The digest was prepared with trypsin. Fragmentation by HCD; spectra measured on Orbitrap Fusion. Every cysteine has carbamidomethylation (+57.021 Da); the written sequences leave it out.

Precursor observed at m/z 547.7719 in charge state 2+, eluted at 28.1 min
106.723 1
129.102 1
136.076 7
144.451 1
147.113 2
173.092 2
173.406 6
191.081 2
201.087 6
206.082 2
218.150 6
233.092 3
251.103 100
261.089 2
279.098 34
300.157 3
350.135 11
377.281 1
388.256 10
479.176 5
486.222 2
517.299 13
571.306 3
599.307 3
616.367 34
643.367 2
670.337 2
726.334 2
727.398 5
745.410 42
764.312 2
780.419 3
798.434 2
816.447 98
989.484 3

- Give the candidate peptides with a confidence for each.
  DYAEVEGIAK (confidence 0.99)

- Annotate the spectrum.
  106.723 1 ?
129.102 1 y1-H2O+
136.076 7 imm(Y)
144.451 1 ?
147.113 2 y1+
173.092 2 int(AE-CO)
173.406 6 ?
191.081 2 ?
201.087 6 int(AE)
206.082 2 ?
218.150 6 y2+
233.092 3 ?
251.103 100 a2+
261.089 2 b2-H2O+
279.098 34 b2+
300.157 3 int(AEV)
350.135 11 b3+
377.281 1 ?
388.256 10 y4+
479.176 5 b4+
486.222 2 ?
517.299 13 y5+
571.306 3 ?
599.307 3 ?
616.367 34 y6+
643.367 2 ?
670.337 2 ?
726.334 2 ?
727.398 5 y7-H2O+
745.410 42 y7+
764.312 2 b7+
780.419 3 ?
798.434 2 y8-H2O+
816.447 98 y8+
989.484 3 ?